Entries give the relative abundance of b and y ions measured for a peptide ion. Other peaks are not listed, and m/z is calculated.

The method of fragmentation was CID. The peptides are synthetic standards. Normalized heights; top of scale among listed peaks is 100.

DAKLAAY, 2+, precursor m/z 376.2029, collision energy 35
182.081	59	y1
187.071	15	b2
253.118	17	y2
285.666	2	b6(2+)
315.166	2	b3
324.155	3	y3
428.250	3	b4
437.239	6	y4
499.287	21	b5
565.334	43	y5
570.325	100	b6

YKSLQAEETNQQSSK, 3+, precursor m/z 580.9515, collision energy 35
234.145	17	y2
289.151	2	y5(2+)
292.166	24	b2
310.674	6	b5(2+)
321.177	47	y3
346.172	18	y6(2+)
379.198	4	b3
396.696	31	y7(2+)
410.714	29	b7(2+)
449.235	39	y4
461.217	16	y8(2+)
475.235	31	b8(2+)
492.282	14	b4
525.739	38	y9(2+)
561.257	52	y10(2+)
620.340	44	b5
625.286	8	y11(2+)
646.810	24	b11(2+)
681.828	5	y12(2+)
691.377	100	b6
710.839	28	b12(2+)
725.344	20	y13(2+)
754.355	21	b13(2+)
789.392	15	y14(2+)
792.385	59	y7
797.871	20	b14(2+)
820.420	30	b7
921.427	37	y8
949.463	18	b8
1050.470	10	y9
1121.507	3	y10
1164.553	4	b10
1292.612	1	b11

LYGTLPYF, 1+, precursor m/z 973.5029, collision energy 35
329.150	6	y2
334.176	2	b3
426.202	100	y3
435.224	5	b4
539.286	15	y4
548.308	44	b5
640.334	2	y5
645.361	3	b6
697.356	8	y6
808.424	21	b7
860.419	2	y7

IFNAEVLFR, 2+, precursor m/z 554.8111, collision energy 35
175.119	2	y1
261.160	23	b2
322.187	24	y2
375.203	10	b3
424.735	3	y7(2+)
435.271	20	y3
446.240	13	b4
498.269	7	y8(2+)
534.340	20	y4
575.282	7	b5
663.382	33	y5
674.351	11	b6
734.420	24	y6
787.435	13	b7
848.462	100	y7
934.503	4	b8
995.531	8	y8